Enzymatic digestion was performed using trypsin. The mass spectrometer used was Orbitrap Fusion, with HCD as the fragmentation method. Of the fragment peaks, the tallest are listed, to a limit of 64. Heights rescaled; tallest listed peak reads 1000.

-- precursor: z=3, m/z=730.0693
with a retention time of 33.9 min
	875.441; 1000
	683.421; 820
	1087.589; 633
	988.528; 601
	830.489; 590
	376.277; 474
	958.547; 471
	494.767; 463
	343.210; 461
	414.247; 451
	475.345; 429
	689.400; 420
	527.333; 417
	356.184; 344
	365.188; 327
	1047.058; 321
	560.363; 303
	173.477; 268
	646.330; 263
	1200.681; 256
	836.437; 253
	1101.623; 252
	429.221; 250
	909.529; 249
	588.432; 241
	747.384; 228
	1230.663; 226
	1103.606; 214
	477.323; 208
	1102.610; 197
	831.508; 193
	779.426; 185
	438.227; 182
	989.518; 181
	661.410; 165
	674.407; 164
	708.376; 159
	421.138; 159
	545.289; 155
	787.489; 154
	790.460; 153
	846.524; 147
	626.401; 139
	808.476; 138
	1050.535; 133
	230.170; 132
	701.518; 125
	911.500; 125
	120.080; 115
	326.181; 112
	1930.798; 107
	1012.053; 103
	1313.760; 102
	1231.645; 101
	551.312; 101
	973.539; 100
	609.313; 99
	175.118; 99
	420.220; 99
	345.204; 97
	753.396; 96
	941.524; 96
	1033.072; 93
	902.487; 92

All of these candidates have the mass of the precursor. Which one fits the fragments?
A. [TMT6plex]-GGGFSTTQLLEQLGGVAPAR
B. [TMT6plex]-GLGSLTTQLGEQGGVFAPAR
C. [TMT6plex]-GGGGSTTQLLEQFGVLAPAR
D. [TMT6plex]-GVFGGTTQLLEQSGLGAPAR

Option: C; peptide: [TMT6plex]-GGGGSTTQLLEQFGVLAPAR.

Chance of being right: 99%
Fragment assignments: {"875.441": "b8+", "683.421": "y7+", "1087.589": "y10+", "988.528": "b9+", "830.489": "y8+", "958.547": "y9+", "343.210": "y3+", "414.247": "y4+", "527.333": "y5+", "646.330": "b6+", "1200.681": "y11+", "1101.623": "b10+", "747.384": "b7+", "1230.663": "b11+", "545.289": "b5+", "626.401": "y6+", "230.170": "intact tag", "120.080": "imm. F", "326.181": "y3-NH3+", "1313.760": "y12+", "175.118": "y1+", "941.524": "y9-NH3+"}